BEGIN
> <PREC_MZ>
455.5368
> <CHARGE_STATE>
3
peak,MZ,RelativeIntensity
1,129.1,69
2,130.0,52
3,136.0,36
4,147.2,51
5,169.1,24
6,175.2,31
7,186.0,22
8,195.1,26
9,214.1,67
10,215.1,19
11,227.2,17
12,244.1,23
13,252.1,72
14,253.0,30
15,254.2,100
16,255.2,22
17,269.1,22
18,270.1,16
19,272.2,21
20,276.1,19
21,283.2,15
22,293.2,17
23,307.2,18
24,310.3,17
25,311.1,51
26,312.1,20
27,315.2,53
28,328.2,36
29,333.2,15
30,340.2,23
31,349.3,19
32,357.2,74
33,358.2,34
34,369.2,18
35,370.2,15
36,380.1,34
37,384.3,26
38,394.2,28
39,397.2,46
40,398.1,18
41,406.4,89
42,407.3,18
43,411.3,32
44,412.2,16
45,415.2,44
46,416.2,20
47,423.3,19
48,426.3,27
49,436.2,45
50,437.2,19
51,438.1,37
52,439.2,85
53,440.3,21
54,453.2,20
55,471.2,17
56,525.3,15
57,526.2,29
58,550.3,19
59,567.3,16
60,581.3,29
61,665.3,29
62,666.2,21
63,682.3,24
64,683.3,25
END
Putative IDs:
- RPGQQDNSS[Phospho]PAK - 0.90
- RPGQQDNS[Phospho]SPAK - 0.10
Theoretical neutral mass: 1363.5882 Da; Precursor error: +0.3 ppm; Explained intensity: 30%; Bonds covered: 7 of 11; Source protein: Serine/threonine-protein kinase WNK2 (Wnk2, Q3UH66); Observed mass: 1363.589 Da; Order taken from the database: R1-P2, N7-S9, P10-A11
Ion assignments, taking the likeliest candidate:
* 129.1 = a_1 or y_1-H2O
* 147.2 = y_1
* 254.2 = b_2
* 283.2 = a_3
* 293.2 = y_6-H3PO4^2 or b_3-H2O
* 311.1 = b_3
* 315.2 = y_3
* 384.3 = y_4-H3PO4
* 439.2 = b_4
* 440.3 = b_4 13C
* 471.2 = y_5-H3PO4
* 525.3 = b_10-H3PO4^2
* 550.3 = b_5-NH3
* 567.3 = b_5
* 682.3 = b_6
* 683.3 = y_6

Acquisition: Source species: Mus musculus. These spectra were measured on Orbitrap Fusion Lumos. Fragment tolerance: 0.5 m/z.